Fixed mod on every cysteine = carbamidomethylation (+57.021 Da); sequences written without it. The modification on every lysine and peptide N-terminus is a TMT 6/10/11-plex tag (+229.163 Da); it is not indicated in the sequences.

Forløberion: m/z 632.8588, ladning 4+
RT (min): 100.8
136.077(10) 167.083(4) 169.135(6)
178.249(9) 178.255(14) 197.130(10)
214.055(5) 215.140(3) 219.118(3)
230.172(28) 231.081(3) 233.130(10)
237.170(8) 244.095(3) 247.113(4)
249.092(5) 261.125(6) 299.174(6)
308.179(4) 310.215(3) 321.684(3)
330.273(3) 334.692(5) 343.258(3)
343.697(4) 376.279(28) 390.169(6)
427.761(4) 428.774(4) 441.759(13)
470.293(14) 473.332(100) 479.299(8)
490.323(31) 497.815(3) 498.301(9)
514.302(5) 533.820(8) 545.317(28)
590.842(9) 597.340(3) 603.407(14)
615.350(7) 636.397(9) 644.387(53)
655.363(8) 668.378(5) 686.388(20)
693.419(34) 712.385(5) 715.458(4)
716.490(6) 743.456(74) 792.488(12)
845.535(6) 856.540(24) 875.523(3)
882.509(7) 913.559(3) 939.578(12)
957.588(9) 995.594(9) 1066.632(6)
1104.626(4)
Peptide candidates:
1) FHTAPVLANENPYELLNK (confidence 0.99)
Modifications: only the fixed ones | Matched intensity: 34% | Cleavages seen: 14 of 17 | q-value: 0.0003 | Order taken from the database: F1-H2, P5-V6, P12-Y13
Marked peaks:
136.077(10)(imm(Y)) 167.083(4)(?) 169.135(6)(?)
178.249(9)(?) 178.255(14)(?) 197.130(10)(?)
214.055(5)(?) 215.140(3)(?) 219.118(3)(?)
230.172(28)(tag ion) 231.081(3)(?) 233.130(10)(?)
237.170(8)(?) 244.095(3)(?) 247.113(4)(?)
249.092(5)(?) 261.125(6)(?) 299.174(6)(b3-18^2)
308.179(4)(b3^2) 310.215(3)(PVL internal) 321.684(3)(?)
330.273(3)(?) 334.692(5)(b4-18^2) 343.258(3)(?)
343.697(4)(b4^2) 376.279(28)(y1) 390.169(6)(PYE internal)
427.761(4)(?) 428.774(4)(?) 441.759(13)(b6^2)
470.293(14)(?) 473.332(100)(?) 479.299(8)(?)
490.323(31)(y2) 497.815(3)(?) 498.301(9)(b7^2)
514.302(5)(b2) 533.820(8)(b8^2) 545.317(28)(?)
590.842(9)(b9^2) 597.340(3)(b3-18) 603.407(14)(y3)
615.350(7)(b3) 636.397(9)(?) 644.387(53)(?)
655.363(8)(b10^2) 668.378(5)(b4-18) 686.388(20)(b4)
693.419(34)(?) 712.385(5)(b11^2) 715.458(4)(?)
716.490(6)(y4) 743.456(74)(?) 792.488(12)(?)
845.535(6)(y5) 856.540(24)(?) 875.523(3)(?)
882.509(7)(b6) 913.559(3)(?) 939.578(12)(?)
957.588(9)(?) 995.594(9)(b7) 1066.632(6)(b8)
1104.626(4)(?)
Looks chimeric with: LSDVVITM[Oxidation]VGYPK/3 at m/z 632.71, with y2 (473.332), b3 (545.317), y3 (636.397), b4 (644.387), y4 (693.419), b5 (743.456), y5 (792.488), b6 (856.540), b7 (957.588), b8 (1104.626)

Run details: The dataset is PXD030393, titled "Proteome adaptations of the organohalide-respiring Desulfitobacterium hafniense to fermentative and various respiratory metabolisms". Species of origin: Desulfitobacterium hafniense DCB-2. The sample: strain: DCB-2; material: cells; extract: OFF-Gel peptide fraction; fraction: 05. The protease here was trypsin. Acquisition details: instrument Orbitrap Fusion Lumos, fragmentation HCD.